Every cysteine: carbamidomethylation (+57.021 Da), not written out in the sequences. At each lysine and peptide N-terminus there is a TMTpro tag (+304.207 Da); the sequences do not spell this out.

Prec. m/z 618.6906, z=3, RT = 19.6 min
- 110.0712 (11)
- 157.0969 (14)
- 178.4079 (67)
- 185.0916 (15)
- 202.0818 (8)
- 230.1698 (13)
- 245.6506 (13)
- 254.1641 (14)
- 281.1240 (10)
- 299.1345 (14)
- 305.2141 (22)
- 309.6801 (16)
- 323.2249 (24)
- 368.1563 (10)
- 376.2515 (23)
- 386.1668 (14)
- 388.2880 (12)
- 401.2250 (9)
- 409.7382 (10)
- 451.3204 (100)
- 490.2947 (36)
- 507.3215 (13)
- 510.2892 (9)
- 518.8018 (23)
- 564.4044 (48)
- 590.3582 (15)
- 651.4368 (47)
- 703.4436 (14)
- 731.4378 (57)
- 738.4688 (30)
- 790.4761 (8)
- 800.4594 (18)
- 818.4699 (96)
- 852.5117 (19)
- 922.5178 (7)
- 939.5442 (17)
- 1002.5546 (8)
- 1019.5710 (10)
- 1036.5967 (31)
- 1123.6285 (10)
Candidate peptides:
1. ANQISPSNSSLK (99%)
Chemical formula: C67[13C]14H138N18[15N]4O26
Calculated monoisotopic mass: 1853.0504 Da
Intensity explained: 77%
Bonds covered: 10 of 11
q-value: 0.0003
Protein match: B-cell CLL/lymphoma 9-like protein (BCL9L, Q86UU0)
Protein positions: 84-95
Order taken from the database: Q3-I4
Peak identities:
  157.0969 int(SP-CO)
  185.0916 int(SP)
  202.0818 int(SN)
  281.1240 int(PSN-H2O)
  299.1345 int(PSN)
  305.2141 whole tag
  376.2515 b1+
  386.1668 int(SPSN)
  451.3204 y1+
  490.2947 b2+
  510.2892 y7-NH3++
  518.8018 y7++
  564.4044 y2+
  590.3582 a3+
  651.4368 y3+
  703.4436 a4+
  731.4378 b4+
  738.4688 y4+
  790.4761 a5+
  800.4594 b5-H2O+
  818.4699 b5+
  852.5117 y5+
  922.5178 y6-NH3+
  939.5442 y6+
  1002.5546 b7+
  1019.5710 y7-NH3+
  1036.5967 y7+
  1123.6285 y8+

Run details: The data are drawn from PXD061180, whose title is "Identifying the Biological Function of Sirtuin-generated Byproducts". The origin of the sample is Homo sapiens. Sample conditions: strain: HCT116; material: cell lysate; extract: soluble fraction after 48-58 °C heat gradient; multiplexed treatments: water control, O-acetyl-ADP-ribose, ADP-ribose, nicotinamide, NAD, AMP (1 mM each). Digestion enzyme: trypsin. MS/MS on Orbitrap Fusion Lumos, fragmentation by HCD.